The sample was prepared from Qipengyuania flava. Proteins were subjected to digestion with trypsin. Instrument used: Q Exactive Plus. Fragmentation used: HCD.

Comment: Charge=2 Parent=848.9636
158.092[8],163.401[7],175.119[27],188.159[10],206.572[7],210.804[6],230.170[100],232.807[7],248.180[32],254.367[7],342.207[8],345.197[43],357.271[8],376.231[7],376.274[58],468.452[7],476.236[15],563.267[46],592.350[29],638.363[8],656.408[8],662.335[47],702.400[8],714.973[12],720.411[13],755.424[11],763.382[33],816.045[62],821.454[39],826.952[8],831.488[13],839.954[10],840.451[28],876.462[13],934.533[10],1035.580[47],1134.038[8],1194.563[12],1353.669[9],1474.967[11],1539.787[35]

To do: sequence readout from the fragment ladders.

The precursor at m/z 848.9636, charge 2+, has a neutral mass of 1695.913 Da.

y series, read from the C-terminus, starting from water plus a proton (19.018):
y1 376.274: +357.256 = K(+229.16)
y3 592.350: +216.076 = a gap that may be D + T, or E + S (this step gives no order)
y4 720.411: +128.061 = Q
y5 821.454: +101.043 = T
y6 934.533: +113.079 = L/I
y7 1035.580: +101.047 = T
End of the y ladder to MH+: 661.34 = residues left unassigned

b-ion series, N-terminus onward, starting at 1.007 (a proton):
b1 345.197: +344.190 = D with the terminal +229.16
b2 476.236: +131.039 = M
b3 563.267: +87.031 = S
b4 662.335: +99.068 = V
b5 763.382: +101.047 = T
b6 876.462: +113.080 = L/I

Result: [+229.1629]-DMSVTLTQ[216.076]K[+229.1629], incomplete where a mass is shown. Mass does not tell L from I, so L stands for either.

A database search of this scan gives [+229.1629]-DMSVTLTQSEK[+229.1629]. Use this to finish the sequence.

- SE: calculated 216.075, observed 216.076
Its calculated mass is 1695.912 Da, and the precursor gives 1695.913.

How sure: near certain
What each peak is:
230.170  tag ion
345.197  b1
376.274  y1
476.236  b2
563.267  b3
592.350  y3
662.335  b4
702.400  y4-18
720.411  y4
763.382  b5
821.454  y5
839.954  precursor-18^2
840.451  precursor-17^2
876.462  b6
934.533  y6
1035.580  y7